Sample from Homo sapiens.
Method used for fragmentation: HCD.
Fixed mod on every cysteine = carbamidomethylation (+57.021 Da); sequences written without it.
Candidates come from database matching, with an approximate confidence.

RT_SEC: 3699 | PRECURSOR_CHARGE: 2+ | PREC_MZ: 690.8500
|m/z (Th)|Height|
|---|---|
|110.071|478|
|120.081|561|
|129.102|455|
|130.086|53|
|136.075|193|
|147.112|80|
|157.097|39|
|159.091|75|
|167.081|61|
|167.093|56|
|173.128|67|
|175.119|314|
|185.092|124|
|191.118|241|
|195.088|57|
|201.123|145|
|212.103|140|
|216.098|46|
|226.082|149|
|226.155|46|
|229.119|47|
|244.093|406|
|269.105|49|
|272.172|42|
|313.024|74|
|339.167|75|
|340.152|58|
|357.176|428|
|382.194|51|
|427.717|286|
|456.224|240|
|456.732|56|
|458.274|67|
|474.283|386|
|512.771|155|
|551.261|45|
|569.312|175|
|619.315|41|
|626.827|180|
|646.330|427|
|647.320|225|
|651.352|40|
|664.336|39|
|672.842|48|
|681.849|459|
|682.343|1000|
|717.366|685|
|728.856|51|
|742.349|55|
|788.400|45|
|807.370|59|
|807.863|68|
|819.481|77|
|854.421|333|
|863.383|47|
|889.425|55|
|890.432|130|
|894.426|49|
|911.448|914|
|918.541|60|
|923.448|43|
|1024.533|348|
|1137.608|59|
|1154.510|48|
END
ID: QDLLGHAGDLWR
ID confidence: secure, 99%
Modified residues: none; Molecular formula: C61H93N19O18; Bonds covered: 9 of 11; Protein's organism: Homo sapiens; Observed mass: 1379.685 Da; Residues whose order the peaks leave open: G8-D9, L10-W11
Fragment annotation: y1 = 175.119; y3 = 474.283; y5 = 646.330; y6 = 717.366; y7 = 854.421; y7++ = 427.717; y8 = 911.448; y8++ = 456.224; y9 = 1024.533; y9++ = 512.771; y10 = 1137.608; y10++ = 569.312; y11++ = 626.827; b2 = 244.093; b3 = 357.176; b6 = 664.336; y8-NH3 = 894.426; b2-H2O = 226.082; b3-H2O = 339.167; b3-NH3 = 340.152; b6-NH3 = 647.320; b9-H2O = 889.425; a2 = 216.098; precursor-H2O++ = 681.849; precursor-NH3++ = 682.343; internal-GH-CO = 167.093; internal-GH = 195.088; internal-DL-CO = 201.123; internal-DL = 229.119; H immonium = 110.071; W immonium = 159.091